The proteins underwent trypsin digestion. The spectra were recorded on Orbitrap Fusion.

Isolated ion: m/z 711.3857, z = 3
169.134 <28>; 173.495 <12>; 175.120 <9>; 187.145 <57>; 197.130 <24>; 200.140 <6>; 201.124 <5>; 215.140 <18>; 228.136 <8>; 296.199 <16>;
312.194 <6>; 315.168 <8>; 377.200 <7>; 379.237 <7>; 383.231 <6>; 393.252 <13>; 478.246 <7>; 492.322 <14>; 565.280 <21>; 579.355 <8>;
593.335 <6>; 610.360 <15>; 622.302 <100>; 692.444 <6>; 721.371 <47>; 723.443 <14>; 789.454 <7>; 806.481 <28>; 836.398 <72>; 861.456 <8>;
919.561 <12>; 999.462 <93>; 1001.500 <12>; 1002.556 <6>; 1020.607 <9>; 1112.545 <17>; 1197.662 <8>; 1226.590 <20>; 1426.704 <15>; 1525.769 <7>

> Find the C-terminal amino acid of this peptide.
Arginine, symbol R.

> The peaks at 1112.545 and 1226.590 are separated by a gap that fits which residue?
Spacing 114.045 -> asparagine (N), residue mass 114.043.

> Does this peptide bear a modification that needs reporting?
The answer is no.

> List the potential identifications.
TLPVPVVSLNIYDVGSTAMR
Certainty: 0.99

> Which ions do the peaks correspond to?
y1: 175.12
a2: 187.15
b2-H2O: 197.13
internal LN-CO: 200.14
internal SL: 201.12
b2: 215.14
internal LN: 228.14
internal VPV: 296.20
b3: 312.19
internal SLN: 315.17
y3: 377.20
internal PVVS: 383.23
b4-H2O: 393.25
y4: 478.25
internal PVPVV: 492.32
y5: 565.28
internal PVPVVS: 579.36
internal PVVSLN: 610.36
y6: 622.30
y7: 721.37
y8: 836.40
y16++: 861.46
y9: 999.46
b10: 1020.61
y10: 1112.55
y11: 1226.59
y13: 1426.70
y14: 1525.77

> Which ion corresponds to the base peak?
m/z 622.302 is due to y6, that is, the last 6 residues (GSTAMR), charge 1+.

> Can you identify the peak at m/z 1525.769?
The peak at m/z 1525.769 comes from y14, that is, the last 14 residues (VSLNIYDVGSTAMR), charge 1+.

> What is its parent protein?
Collagen alpha-1(XII) chain (COL12A1, A0A4X1UX90), residues 1473 to 1492 (shared; other genes: 1).

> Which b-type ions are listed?
b2, b3 and b10.